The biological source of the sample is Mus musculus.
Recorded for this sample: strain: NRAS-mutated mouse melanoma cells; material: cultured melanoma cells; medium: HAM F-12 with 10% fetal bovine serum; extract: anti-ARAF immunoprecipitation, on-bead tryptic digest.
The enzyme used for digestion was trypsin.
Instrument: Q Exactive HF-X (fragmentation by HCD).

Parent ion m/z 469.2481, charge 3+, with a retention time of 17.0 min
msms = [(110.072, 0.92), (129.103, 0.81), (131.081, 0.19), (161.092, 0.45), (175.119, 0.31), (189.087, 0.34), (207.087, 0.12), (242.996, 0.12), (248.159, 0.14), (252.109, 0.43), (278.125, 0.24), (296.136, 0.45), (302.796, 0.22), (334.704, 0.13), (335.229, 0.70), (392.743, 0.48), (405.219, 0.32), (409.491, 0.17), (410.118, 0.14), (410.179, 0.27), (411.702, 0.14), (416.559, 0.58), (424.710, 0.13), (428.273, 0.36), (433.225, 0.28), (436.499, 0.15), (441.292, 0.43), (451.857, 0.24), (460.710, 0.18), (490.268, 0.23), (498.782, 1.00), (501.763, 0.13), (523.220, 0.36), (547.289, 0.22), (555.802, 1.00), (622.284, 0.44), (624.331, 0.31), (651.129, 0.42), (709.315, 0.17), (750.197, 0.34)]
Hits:
#1 SAHNPDDIKPRR (99%)
Cleavages seen: 7 of 11; Order not shown by the fragments: S1-A2, P5-D6, I8-K9, P10-R11
Peak assignments: 110.072 is H immonium; 131.081 is a2; 175.119 is y1; 252.109 is int(HN); 278.125 is b3-H2O; 296.136 is b3; 335.229 is y5(2+); 392.743 is y6(2+); 410.179 is b4; 416.559 is y10(3+); 428.273 is y3; 490.268 is y8-NH3(2+); 498.782 is y8(2+); 547.289 is y9-NH3(2+); 555.802 is y9(2+); 624.331 is y10(2+)